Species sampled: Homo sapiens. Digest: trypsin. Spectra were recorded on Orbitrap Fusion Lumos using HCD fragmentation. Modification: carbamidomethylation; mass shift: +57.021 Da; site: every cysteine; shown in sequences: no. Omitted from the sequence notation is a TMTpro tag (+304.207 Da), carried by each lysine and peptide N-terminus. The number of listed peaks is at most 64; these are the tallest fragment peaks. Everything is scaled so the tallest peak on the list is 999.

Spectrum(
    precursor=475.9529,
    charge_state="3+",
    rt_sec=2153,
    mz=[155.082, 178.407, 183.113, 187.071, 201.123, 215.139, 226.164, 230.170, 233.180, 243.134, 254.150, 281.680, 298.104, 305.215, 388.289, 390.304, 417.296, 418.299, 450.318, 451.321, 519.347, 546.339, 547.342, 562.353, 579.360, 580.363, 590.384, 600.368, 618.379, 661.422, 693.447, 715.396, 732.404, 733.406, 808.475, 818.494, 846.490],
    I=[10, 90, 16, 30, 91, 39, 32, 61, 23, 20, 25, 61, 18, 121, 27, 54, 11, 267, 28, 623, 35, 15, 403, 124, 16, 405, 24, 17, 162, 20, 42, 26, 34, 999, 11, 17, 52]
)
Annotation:
y1 +K	451.32
y1^2+	226.16
y2 +E	580.36
y3 +L	693.45
y4 +D	808.48
b1 +L	418.30
b2 +E	547.34
b3 +A	618.38
b4 +D	733.41
b5 +L	846.49
y2-H2O	562.35
y2-H2O^2+	281.68
b3-H2O	600.37
b4-H2O	715.40
a1	390.30
a2	519.35
a3	590.38
a5	818.49
internal AD	187.07
internal LE-CO	215.14
internal LE	243.13
whole tag	305.22
Candidate: LEADLEK (low); or IEADIEK (very low)
Observed mass: 1424.837 Da